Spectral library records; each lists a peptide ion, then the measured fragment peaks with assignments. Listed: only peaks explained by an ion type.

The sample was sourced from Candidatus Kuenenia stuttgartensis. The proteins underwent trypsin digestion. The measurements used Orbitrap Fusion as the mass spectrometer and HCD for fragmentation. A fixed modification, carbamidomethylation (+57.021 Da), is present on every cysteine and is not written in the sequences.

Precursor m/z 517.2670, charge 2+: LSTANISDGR
145.098:15.8 "internal TA-CO"
155.082:9.7 "internal TA-H2O"
173.093:14.5 "internal TA"
173.129:29.8 "a2"
175.120:15.6 "y1"
183.114:12.2 "b2-H2O"
201.125:28.1 "b2"
232.142:62.1 "y2"
269.125:14.0 "internal TAN-H2O"
284.162:27.7 "b3-H2O"
287.136:10.0 "internal TAN"
347.169:11.0 "y3"
408.206:21.9 "y8-H2O++"
434.202:83.5 "y4"
452.216:21.6 "y9-NH3++"
508.268:21.7 "parent-H2O++"
547.287:42.5 "y5"
644.303:15.3 "y6-NH3"
661.330:100.0 "y6"
732.367:60.7 "y7"
833.413:70.8 "y8"
920.448:65.4 "y9"
Estimated confidence: 99%

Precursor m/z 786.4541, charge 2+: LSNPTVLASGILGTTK
171.114:4.1 "internal GI"
173.130:3.4 "a2"
181.098:5.8 "internal PT-H2O"
199.109:7.0 "internal PT"
201.125:5.5 "b2"
212.104:5.2 "internal NP"
248.162:4.2 "y2"
280.167:10.1 "internal PTV-H2O"
297.157:8.5 "b3-H2O"
298.178:8.3 "internal PTV"
315.168:7.7 "b3"
349.210:4.3 "y3"
388.221:2.8 "y4-H2O"
394.210:7.3 "b4-H2O"
395.195:4.7 "b4-NH3"
406.232:15.4 "y4"
411.262:8.1 "internal PTVL"
412.221:3.7 "b4"
482.300:3.3 "internal PTVLA"
495.259:7.8 "b5-H2O"
501.305:2.6 "y5-H2O"
513.269:2.5 "b5"
519.316:17.1 "y5"
594.328:9.7 "b6-H2O"
612.338:6.3 "b6"
620.372:4.1 "y13-H2O++"
629.378:22.1 "y13++"
632.401:3.6 "y6"
677.393:3.7 "y14-H2O++"
689.423:21.3 "y7"
758.445:2.7 "y8-H2O"
776.455:42.7 "y8"
829.482:3.9 "y9-H2O"
847.493:72.2 "y9"
942.566:6.0 "y10-H2O"
960.577:100.0 "y10"
1059.646:34.1 "y11"
1160.694:18.5 "y12"
1239.737:7.4 "y13-H2O"
1257.747:57.7 "y13"
1371.791:2.9 "y14"
Estimated confidence: 99%

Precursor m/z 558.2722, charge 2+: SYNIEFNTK
120.082:7.8 "immonium F"
129.103:9.3 "y1-H2O"
136.077:17.2 "immonium Y"
147.114:4.8 "y1"
200.141:18.9 "internal NI-CO"
223.109:100.0 "a2"
228.136:9.4 "internal NI"
243.135:2.2 "internal IE"
248.162:6.5 "y2"
251.104:15.9 "b2"
278.115:3.9 "internal YN"
345.179:3.4 "y3-NH3"
357.179:4.9 "internal NIE"
362.205:11.1 "y3"
365.148:9.0 "b3"
492.247:2.7 "y4-NH3"
504.248:2.2 "internal NIEF"
509.275:20.4 "y4"
620.307:8.3 "y5-H2O"
638.318:29.0 "y5"
751.404:17.8 "y6"
847.434:3.2 "y7-H2O"
848.419:10.0 "y7-NH3"
865.446:40.3 "y7"
Estimated confidence: 99%